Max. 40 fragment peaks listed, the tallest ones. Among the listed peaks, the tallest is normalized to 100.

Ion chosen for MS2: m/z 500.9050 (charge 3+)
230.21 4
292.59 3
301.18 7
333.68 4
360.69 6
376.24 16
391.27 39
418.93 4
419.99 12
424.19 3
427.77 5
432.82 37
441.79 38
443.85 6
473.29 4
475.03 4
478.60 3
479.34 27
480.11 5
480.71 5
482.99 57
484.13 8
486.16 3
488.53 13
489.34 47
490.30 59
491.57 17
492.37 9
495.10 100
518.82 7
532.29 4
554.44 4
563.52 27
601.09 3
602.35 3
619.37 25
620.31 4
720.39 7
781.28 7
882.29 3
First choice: HYHGGNDTENK[TMT6plex]
Est. probability: 0.99
Other contenders: -
Modified residues: a TMT 6/10/11-plex tag on K11
Backbone bonds with an ion: 7 of 10
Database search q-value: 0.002
Species: Rattus norvegicus
Peak assignments:
301.18	b2
333.68	b6++
360.69	y4++
376.24	y1
391.27	b7++
432.82	b8-H2O++
441.79	b8++
473.29	y2-NH3
490.30	y2
532.29	y8++
563.52	b10++
602.35	y3-NH3
619.37	y3
620.31	y3 isotope
720.39	y4
781.28	b7
882.29	b8

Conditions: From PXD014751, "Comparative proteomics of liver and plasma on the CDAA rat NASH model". Organism(s): Rattus norvegicus. Sample conditions: strain: Han Wistar (RjHan:WI); time: 12 weeks on diet; diet: CDAA and CSAA animals mixed in one TMT plex. Proteolytic enzyme: trypsin. Acquired on Orbitrap Fusion Lumos with CID. Fragment m/z values are accurate only to about 0.5.